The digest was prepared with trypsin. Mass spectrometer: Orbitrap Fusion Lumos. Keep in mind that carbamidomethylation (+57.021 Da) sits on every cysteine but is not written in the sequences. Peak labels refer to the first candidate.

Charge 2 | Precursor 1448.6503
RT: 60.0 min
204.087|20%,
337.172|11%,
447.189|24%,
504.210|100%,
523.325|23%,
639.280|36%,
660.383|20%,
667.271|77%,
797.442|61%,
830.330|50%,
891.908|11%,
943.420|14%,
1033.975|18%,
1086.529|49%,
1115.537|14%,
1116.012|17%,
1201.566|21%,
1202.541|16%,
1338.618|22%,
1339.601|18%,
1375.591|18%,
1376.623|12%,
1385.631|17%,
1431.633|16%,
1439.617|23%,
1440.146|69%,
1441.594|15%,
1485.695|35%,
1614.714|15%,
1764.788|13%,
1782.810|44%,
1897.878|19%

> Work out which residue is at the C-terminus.
K (lysine).

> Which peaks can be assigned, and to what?
523.325 = y_4, 660.383 = y_5, 797.442 = y_6, 1086.529 = y_9, 1201.566 = y_10, 1338.618 = y_11, 1485.695 = y_12, 1614.714 = y_13, 1782.810 = y_15, 891.908 = y_15++, 1033.975 = y_18++, 1115.537 = y_19++, 447.189 = b_4, 504.210 = b_5, 667.271 = b_6, 830.330 = b_7, 943.420 = b_8, 1375.591 = b_24++, 1764.788 = y_15-H2O, 639.280 = a_6, 1440.146 = precursor-NH3++

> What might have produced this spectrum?
1) (-17.03)-QATYGYYLGNPAEFHDSSDHHTFKK, 99%

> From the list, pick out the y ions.
y4, y5, y6, y9, y10, y11, y12, y13, y15, y18 and y19.

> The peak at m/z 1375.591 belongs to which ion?
The peak at m/z 1375.591 is assigned to b_24++, which represents the first 24 residues (QATYGYYLGNPAEFHDSSDHHTFK), charge 2+.